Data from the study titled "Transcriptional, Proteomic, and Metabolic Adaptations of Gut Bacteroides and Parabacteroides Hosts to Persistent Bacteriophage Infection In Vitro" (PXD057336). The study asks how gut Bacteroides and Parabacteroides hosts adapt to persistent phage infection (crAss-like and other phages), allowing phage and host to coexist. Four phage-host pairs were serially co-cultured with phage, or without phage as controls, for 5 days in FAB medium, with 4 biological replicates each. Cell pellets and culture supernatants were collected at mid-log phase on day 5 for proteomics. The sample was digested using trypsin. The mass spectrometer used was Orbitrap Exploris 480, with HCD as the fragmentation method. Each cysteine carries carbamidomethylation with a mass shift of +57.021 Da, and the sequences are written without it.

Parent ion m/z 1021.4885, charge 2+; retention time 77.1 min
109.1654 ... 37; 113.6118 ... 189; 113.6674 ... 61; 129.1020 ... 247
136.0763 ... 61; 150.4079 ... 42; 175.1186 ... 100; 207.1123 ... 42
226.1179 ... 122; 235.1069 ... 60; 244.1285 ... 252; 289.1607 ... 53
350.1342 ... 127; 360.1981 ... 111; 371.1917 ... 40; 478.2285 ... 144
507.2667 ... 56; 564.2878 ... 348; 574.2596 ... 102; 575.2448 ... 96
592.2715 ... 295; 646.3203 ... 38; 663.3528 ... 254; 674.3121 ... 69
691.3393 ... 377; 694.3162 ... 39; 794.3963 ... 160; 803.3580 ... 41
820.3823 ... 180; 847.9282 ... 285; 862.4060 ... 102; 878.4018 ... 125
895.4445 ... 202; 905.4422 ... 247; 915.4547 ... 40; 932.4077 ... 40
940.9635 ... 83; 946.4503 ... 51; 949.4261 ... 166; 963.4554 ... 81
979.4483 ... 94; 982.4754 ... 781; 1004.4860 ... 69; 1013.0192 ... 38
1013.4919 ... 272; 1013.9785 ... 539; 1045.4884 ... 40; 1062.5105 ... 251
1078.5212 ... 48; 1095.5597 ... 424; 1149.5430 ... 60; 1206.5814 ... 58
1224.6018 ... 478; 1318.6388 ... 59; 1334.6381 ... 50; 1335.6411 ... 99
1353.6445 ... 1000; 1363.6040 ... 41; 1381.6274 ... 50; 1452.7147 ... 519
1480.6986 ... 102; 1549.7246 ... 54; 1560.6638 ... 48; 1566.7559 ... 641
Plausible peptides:
* SIMQTFGAQVTPSPSM(ox)STR (prob. 0.85)
* SIM(ox)QTFGAQVTPSPSMSTR (prob. 0.05)
The doubt is over which residue is modified.
Chemical formula: C85H140N24O30S2 | Precursor error: +0.8 ppm | Matched intensity: 6% | Neutral mass: 2040.962 Da
Ions assigned under the best match:
109.1654 ... 37 unassigned; 113.6118 ... 189 unassigned; 113.6674 ... 61 unassigned; 129.1020 ... 247 unassigned
136.0763 ... 61 unassigned; 150.4079 ... 42 unassigned; 175.1186 ... 100 y1; 207.1123 ... 42 unassigned
226.1179 ... 122 unassigned; 235.1069 ... 60 unassigned; 244.1285 ... 252 unassigned; 289.1607 ... 53 unassigned
350.1342 ... 127 unassigned; 360.1981 ... 111 unassigned; 371.1917 ... 40 unassigned; 478.2285 ... 144 unassigned
507.2667 ... 56 unassigned; 564.2878 ... 348 unassigned; 574.2596 ... 102 unassigned; 575.2448 ... 96 unassigned
592.2715 ... 295 unassigned; 646.3203 ... 38 unassigned; 663.3528 ... 254 unassigned; 674.3121 ... 69 unassigned
691.3393 ... 377 unassigned; 694.3162 ... 39 y6; 794.3963 ... 160 unassigned; 803.3580 ... 41 unassigned
820.3823 ... 180 unassigned; 847.9282 ... 285 unassigned; 862.4060 ... 102 unassigned; 878.4018 ... 125 y8
895.4445 ... 202 unassigned; 905.4422 ... 247 unassigned; 915.4547 ... 40 y9-CH4SO; 932.4077 ... 40 unassigned
940.9635 ... 83 unassigned; 946.4503 ... 51 b9-H2O; 949.4261 ... 166 unassigned; 963.4554 ... 81 unassigned
979.4483 ... 94 y9; 982.4754 ... 781 unassigned; 1004.4860 ... 69 unassigned; 1013.0192 ... 38 unassigned
1013.4919 ... 272 unassigned; 1013.9785 ... 539 unassigned; 1045.4884 ... 40 unassigned; 1062.5105 ... 251 unassigned
1078.5212 ... 48 y10; 1095.5597 ... 424 unassigned; 1149.5430 ... 60 unassigned; 1206.5814 ... 58 y11
1224.6018 ... 478 unassigned; 1318.6388 ... 59 unassigned; 1334.6381 ... 50 y13; 1335.6411 ... 99 unassigned
1353.6445 ... 1000 unassigned; 1363.6040 ... 41 unassigned; 1381.6274 ... 50 unassigned; 1452.7147 ... 519 unassigned
1480.6986 ... 102 unassigned; 1549.7246 ... 54 unassigned; 1560.6638 ... 48 unassigned; 1566.7559 ... 641 unassigned
Looks chimeric with: YADKNVEEISTMVGFANR (2+, m/z 1022.48): b2 235.1069, y2 289.1607, b3 350.1342, y3 360.1981, b4 478.2285, y4 507.2667, y5 564.2878, b5 592.2715, y6 663.3528, b6 691.3393, y7 794.3963, b7 820.3823, y8 895.4445, b8 949.4261, y9 982.4754, b9 1062.5105, y10 1095.5597, b10 1149.5430, y11 1224.6018, y12 1353.6445, b12 1381.6274, y13 1452.7147, b13 1480.6986, y14 1566.7559